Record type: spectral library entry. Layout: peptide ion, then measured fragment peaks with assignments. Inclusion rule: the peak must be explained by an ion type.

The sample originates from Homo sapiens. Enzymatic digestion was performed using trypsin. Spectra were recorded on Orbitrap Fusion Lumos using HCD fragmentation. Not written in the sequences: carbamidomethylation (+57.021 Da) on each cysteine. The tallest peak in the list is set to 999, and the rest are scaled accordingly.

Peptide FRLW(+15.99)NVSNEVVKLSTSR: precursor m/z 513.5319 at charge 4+
<peaks>
1018.593, 102 (y9)
889.546, 242 (y8)
832.447, 90 (b6)
804.451, 92 (a6)
790.478, 651 (y7)
733.379, 999 (b5)
716.351, 74 (b5-17)
705.383, 150 (a5)
691.411, 732 (y6)
659.872, 75 (y12^2)
619.336, 444 (b4)
610.336, 629 (y11^2)
601.827, 85 (y11-17^2)
591.339, 89 (a4)
566.820, 164 (y10^2)
563.315, 640 (y5)
509.800, 122 (y9^2)
501.283, 77 (y9-17^2)
500.796, 103 (y9-18^2)
451.729, 91 (b7-17^2)
450.230, 519 (y4)
445.278, 85 (y8^2)
430.195, 141 (VSNE internal)
417.259, 198 (b3)
395.740, 67 (y7^2)
389.266, 78 (a3)
363.198, 110 (y3)
346.209, 177 (y6^2)
343.162, 134 (NEV internal)
331.125, 381 (SNE internal)
304.176, 270 (b2)
287.151, 221 (b2-17)
244.093, 184 (NE internal)
202.082, 268 (SN internal)
201.123, 88 (LS internal)
175.119, 139 (y1)
173.128, 82 (LS-28 internal)
120.080, 276 (immonium F)
</peaks>
Reliability: fairly high, 90%